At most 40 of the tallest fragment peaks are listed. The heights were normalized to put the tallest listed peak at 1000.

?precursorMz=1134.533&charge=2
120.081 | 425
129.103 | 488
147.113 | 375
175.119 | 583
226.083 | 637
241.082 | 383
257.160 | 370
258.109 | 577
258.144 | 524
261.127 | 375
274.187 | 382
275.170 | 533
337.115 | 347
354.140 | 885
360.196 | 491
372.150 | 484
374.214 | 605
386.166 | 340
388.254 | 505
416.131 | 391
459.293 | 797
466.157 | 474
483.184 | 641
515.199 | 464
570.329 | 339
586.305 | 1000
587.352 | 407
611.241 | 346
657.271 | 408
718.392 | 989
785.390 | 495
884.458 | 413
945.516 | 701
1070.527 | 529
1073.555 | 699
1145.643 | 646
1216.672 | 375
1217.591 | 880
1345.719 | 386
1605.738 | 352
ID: ENQEQFM[+15.9949]EASLNIMQALQK, probability 99%
Modifications: oxidation on M7
Elemental formula: C95H154N26O34S2
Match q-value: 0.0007
Measured neutral mass: 2267.051 Da
Interpreted peaks:
718.392,y6
354.140,b3-H2O
459.293,y4
945.516,y8
1145.643,y10
483.184,b4-H2O
226.083,b2-H2O
258.109,internal QE
275.170,y2
258.144,y2-NH3
388.254,y3
129.103,y1-H2O
372.150,b3
120.081,imm F
884.458,y15^2+
587.352,y5
1345.719,y12
147.113,y1
1216.672,y11
257.160,y2-H2O
611.241,b5-H2O
386.166,internal QEQ
570.329,y5-NH3

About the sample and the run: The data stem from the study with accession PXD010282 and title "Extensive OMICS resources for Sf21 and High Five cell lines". The study's record names Spodoptera frugiperda and Trichoplusia ni. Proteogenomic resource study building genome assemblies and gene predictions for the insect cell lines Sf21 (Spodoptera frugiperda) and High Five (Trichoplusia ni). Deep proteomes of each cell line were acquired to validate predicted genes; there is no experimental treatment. Recorded for this sample: strain: Sf21; material: cells; extract: tryptic peptides, high pH reversed-phase prefractionated; method: MaxQuant Andromeda peak list, HCD FTMS. Digestion was done with trypsin. Peaks come from MaxQuant's processed lists, in which most multiply charged fragments are given as 1+.